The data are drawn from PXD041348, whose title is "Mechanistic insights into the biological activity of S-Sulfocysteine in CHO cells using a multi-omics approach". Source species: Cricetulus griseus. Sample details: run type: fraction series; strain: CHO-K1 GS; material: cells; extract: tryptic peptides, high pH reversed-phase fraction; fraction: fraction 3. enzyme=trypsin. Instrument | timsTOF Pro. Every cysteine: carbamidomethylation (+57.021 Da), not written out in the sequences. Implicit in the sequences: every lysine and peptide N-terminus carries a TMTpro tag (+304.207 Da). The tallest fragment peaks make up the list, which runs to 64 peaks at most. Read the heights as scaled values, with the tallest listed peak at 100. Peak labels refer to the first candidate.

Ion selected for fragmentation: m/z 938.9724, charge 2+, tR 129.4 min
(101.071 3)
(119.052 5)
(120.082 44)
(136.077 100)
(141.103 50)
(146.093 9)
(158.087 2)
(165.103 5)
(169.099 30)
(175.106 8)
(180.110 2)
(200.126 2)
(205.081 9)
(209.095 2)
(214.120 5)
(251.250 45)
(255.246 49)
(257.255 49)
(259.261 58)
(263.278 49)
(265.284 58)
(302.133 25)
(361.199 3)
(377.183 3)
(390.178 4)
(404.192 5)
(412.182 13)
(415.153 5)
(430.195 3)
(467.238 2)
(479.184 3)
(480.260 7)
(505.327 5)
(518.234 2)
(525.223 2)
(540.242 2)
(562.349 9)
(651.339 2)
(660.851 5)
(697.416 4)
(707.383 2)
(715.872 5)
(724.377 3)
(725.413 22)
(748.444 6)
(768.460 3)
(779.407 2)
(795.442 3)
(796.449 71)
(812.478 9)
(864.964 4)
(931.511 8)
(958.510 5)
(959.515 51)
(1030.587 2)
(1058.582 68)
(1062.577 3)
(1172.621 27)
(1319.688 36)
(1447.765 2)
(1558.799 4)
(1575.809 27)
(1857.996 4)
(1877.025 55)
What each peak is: 205.081 y2, 302.133 y3, 430.195 y4, 505.327 b2, 562.349 b3, 725.413 b4, 796.449 b5, 959.515 b6, 1058.582 b7, 1172.621 b8, 1319.688 b9, 1575.809 b11, 412.182 y4-H2O, 540.242 y5-H2O, 697.416 a4, 931.511 a6, 1030.587 a7, 377.183 YVN internal, 390.178 NFQ internal, 404.192 FQQ internal, 518.234 NFQQ internal, 101.071 imm(Q), 120.082 imm(F), 136.077 imm(Y)
Peptide candidates:
1. SLGYAYVNFQQPAD (99%)
Elemental formula: C80[13C]7H126N18[15N]2O26
Cleavages seen: 11 of 13
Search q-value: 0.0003
Measured neutral mass: 1875.930 Da
Residues the ladder does not order: S1-L2, A13-D14